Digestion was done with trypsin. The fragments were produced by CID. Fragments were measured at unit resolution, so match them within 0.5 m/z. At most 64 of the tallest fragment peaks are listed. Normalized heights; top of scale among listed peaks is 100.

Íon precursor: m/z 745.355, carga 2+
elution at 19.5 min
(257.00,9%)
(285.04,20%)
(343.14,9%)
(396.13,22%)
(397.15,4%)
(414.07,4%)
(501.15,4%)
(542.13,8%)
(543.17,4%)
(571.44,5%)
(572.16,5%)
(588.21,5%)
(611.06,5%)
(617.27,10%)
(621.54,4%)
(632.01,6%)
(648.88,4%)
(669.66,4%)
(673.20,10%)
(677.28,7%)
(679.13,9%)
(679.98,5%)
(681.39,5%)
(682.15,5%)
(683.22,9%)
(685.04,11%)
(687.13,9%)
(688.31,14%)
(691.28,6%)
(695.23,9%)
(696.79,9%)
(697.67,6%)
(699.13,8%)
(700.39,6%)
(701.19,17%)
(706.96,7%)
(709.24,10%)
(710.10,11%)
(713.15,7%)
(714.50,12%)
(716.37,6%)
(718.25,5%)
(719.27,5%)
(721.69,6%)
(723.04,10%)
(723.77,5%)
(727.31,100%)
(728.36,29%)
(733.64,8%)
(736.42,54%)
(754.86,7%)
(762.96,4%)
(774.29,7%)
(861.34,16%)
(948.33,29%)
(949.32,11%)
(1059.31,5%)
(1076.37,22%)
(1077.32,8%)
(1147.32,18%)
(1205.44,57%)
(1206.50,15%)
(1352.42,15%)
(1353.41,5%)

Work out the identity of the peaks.
257.00 a2
285.04 b2
343.14 y3
396.13 b3-H2O
397.15 b3-H2O+i
414.07 b3
542.13 b4
572.16 y5
611.06 b5-H2O
673.20 y6
699.13 b6-NH3
736.42 p-H2O(2+)
774.29 y7
861.34 y8
948.33 y9
949.32 y9+i
1059.31 y10-NH3
1076.37 y10
1077.32 y10+i
1147.32 b10
1205.44 y11
1206.50 y11+i
1352.42 y12
1353.41 y12+i

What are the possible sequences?
HFEQSSTTTQPAR - 0.99

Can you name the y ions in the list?
y3, y5, y6, y7, y8, y9, y10, y11 and y12.

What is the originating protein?
Cytochrome bd-I ubiquinol oxidase subunit 1 (cydA, P0ABJ9), residues 510 to 522.

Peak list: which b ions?
b2, b3, b4 and b10.

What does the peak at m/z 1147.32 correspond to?
It is b10 at m/z 1147.32: the first 10 residues (HFEQSSTTTQ), charge 1+.